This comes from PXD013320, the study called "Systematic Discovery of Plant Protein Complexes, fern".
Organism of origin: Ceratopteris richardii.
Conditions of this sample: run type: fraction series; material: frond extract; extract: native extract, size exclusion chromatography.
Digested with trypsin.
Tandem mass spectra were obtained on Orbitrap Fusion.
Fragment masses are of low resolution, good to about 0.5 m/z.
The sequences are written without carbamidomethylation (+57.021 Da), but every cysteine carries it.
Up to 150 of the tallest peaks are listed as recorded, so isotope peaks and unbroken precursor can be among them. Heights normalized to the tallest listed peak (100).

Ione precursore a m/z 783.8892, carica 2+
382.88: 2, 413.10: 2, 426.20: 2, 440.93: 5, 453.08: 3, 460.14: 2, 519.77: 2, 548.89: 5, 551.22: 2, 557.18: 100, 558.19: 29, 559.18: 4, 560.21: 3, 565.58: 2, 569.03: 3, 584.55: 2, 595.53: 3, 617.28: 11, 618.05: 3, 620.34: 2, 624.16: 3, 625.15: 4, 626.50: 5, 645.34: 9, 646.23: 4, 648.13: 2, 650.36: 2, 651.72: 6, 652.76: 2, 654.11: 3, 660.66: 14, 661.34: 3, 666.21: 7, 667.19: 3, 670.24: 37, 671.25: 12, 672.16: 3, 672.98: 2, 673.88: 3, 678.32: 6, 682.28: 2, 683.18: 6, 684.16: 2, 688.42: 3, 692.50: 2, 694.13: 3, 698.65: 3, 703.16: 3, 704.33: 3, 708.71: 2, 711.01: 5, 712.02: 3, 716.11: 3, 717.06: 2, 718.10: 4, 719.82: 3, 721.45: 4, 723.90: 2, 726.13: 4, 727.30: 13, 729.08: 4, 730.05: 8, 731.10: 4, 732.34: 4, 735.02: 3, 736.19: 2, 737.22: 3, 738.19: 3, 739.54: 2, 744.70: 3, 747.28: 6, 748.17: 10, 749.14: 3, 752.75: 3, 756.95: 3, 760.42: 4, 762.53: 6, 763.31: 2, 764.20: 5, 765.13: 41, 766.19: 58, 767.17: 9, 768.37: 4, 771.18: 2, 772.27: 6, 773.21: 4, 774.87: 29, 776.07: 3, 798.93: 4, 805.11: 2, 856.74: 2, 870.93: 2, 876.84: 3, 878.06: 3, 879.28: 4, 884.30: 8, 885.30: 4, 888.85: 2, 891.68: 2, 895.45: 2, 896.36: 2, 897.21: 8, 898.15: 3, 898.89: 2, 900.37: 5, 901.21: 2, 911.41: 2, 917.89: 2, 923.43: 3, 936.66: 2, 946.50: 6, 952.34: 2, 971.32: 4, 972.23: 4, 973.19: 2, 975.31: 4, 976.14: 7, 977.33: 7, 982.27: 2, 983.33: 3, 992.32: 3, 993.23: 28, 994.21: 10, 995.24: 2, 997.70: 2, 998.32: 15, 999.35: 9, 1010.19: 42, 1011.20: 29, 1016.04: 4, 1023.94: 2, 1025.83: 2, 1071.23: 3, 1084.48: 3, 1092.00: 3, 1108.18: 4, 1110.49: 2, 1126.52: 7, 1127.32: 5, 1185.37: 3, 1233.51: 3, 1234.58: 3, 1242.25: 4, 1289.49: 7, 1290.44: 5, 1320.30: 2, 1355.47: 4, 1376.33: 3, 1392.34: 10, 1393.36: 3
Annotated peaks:
a3	413.10
b3	440.93
y3	460.14
y4	557.18
y4 isotope	558.19
b4	569.03
y10++	645.34
y5	670.24
y5 isotope	671.25
b5	683.18
b5 isotope	684.16
b6-H2O	764.20
b6-NH3	765.13
parent-H2O++	774.87
y7	884.30
y7 isotope	885.30
b7	897.21
b7 isotope	898.15
b8-H2O	992.32
b8-NH3	993.23
b8-NH3 isotope	994.21
y8	998.32
y8 isotope	999.35
b8	1010.19
b8 isotope	1011.20
y9	1126.52
y9 isotope	1127.32
y10	1289.49
y10 isotope	1290.44
b11	1392.34
b11 isotope	1393.36
Ranked matches:
- YNYQNVDIPWVR (secure, 99%)
PTMs: none
Mass error: +0.7 ppm
Share of listed intensity explained: 50%
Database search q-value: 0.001
Organism: Ceratopteris richardii
Observed mass: 1565.764 Da
Residues the ladder does not order: Y1-N2, V6-D7, W10-V11